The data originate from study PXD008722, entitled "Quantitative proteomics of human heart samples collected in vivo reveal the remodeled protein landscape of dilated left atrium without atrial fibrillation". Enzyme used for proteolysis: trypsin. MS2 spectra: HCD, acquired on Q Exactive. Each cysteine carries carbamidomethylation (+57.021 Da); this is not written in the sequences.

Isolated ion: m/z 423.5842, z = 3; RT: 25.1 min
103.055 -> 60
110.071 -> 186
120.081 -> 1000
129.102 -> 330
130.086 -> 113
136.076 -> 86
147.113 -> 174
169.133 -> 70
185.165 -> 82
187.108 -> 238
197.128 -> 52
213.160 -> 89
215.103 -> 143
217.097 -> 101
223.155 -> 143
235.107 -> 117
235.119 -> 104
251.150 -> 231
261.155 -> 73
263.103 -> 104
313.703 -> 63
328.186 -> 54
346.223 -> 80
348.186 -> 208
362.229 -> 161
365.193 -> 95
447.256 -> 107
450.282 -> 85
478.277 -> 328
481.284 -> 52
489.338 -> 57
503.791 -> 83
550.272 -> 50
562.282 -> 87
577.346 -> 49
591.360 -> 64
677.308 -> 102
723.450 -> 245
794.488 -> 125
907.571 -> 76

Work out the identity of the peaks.
y1 +K = 147.113, y4 +LTK = 489.338, y5²⁺ +H = 313.703, y6 +P = 723.450, y6²⁺ = 362.229, y7 +A = 794.488, y8 +L = 907.571, b2 +FD = 263.103, y1-H2O = 129.102, y1-NH3 = 130.086, a2 = 235.107, int VL-CO = 185.165, int DV-CO = 187.108, int VL = 213.160, int DV = 215.103, int HL-CO = 223.155, int PH = 235.119, int HL = 251.150, int DVL = 328.186, int PHLTK = 577.346, immonium H = 110.071, immonium F = 120.081

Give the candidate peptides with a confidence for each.
FDVLAPHLTKK
Confidence: 0.99

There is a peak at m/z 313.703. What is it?
Identity of m/z 313.703: y5²⁺ - the last 5 residues (HLTKK), charge 2+.

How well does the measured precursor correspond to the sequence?
Using the theoretical m/z of 423.5836, one obtains an error of +1.5 ppm.

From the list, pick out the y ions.
y1, y4, y5, y6, y7 and y8.